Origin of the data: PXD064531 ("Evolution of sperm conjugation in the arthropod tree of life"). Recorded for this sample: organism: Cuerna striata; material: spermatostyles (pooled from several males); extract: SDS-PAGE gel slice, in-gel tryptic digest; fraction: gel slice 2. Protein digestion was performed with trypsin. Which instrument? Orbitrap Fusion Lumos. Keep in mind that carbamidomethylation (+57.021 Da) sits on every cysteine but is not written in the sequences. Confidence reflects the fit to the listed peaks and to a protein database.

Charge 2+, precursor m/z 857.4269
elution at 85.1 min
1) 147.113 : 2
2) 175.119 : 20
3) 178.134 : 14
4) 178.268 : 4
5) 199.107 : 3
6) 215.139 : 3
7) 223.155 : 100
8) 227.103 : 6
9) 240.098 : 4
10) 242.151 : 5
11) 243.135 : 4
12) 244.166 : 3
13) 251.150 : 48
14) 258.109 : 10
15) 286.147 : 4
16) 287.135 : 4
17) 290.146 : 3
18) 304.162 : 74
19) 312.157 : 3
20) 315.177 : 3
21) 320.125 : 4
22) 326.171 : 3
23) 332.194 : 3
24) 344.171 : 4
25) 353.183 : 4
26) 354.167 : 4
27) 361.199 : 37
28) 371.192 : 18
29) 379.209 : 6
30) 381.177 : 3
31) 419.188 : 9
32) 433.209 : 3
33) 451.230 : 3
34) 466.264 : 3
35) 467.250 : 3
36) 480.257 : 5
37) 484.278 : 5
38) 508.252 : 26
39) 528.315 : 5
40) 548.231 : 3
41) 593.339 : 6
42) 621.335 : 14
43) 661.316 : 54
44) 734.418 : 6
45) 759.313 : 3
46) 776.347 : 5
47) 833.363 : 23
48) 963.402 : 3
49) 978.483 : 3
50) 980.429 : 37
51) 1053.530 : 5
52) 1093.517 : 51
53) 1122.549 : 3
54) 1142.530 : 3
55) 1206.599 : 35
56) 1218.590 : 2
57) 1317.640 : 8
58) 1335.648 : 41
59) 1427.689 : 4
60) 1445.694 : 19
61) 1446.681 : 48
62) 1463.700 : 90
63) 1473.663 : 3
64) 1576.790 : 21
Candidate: unknown
Observed mass: 1712.839 Da